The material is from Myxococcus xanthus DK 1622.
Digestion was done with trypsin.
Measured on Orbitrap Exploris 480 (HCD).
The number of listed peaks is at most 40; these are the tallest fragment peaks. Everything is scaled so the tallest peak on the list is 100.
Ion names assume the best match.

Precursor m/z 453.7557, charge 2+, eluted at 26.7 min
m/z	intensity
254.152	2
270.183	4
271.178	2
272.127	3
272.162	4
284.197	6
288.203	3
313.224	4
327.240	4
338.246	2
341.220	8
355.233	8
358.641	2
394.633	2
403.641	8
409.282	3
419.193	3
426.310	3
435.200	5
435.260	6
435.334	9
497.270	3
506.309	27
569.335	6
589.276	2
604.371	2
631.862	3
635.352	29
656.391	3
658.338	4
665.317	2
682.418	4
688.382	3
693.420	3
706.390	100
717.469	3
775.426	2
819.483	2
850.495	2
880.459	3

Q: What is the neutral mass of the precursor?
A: 905.497 Da, calculated as (m/z − 1.00728) × 2.

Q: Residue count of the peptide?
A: 8 residues in total.

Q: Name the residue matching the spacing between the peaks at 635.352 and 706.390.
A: The step is 71.038; alanine (A) has residue mass 71.037 and matches it.

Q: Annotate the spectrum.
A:
  288.203 y2 +LR
  506.309 y4 +AF
  635.352 y5 +E
  706.390 y6 +A
  272.162 b3 +SLA
  271.178 y2-NH3
  688.382 y6-H2O
  254.152 b3-H2O
  272.127 internal AEA
  419.193 internal AEAF

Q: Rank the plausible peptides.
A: SLAEAFLR (0.99)

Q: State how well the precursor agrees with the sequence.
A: The computed m/z is 453.7558; the error is therefore -0.2 ppm.

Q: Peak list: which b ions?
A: b3.